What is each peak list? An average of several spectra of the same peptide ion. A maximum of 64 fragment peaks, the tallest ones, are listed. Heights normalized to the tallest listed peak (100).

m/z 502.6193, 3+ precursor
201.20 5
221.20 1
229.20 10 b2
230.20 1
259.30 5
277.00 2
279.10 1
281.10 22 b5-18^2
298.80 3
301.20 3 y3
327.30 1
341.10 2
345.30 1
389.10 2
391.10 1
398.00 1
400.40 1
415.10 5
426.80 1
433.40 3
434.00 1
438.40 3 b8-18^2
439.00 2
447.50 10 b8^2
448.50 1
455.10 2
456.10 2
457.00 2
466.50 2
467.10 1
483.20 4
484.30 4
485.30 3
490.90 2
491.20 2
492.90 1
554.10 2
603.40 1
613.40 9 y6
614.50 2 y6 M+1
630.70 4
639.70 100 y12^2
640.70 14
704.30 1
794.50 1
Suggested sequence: VEPRPNTVNVVPGK
Posterior probability: 0.90
Chemical formula: C66H112N20O20
Monoisotopic mass: 1504.8362 Da
Share of listed intensity explained: 64%
Bonds covered: 3 of 13
Residues whose order the peaks leave open: V1-E2, P3-V8, N9-V11, P12-K14

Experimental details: Sample origin: Escherichia coli. Peptides were fragmented with CID. The fragment scans are low resolution (about ±0.5 m/z).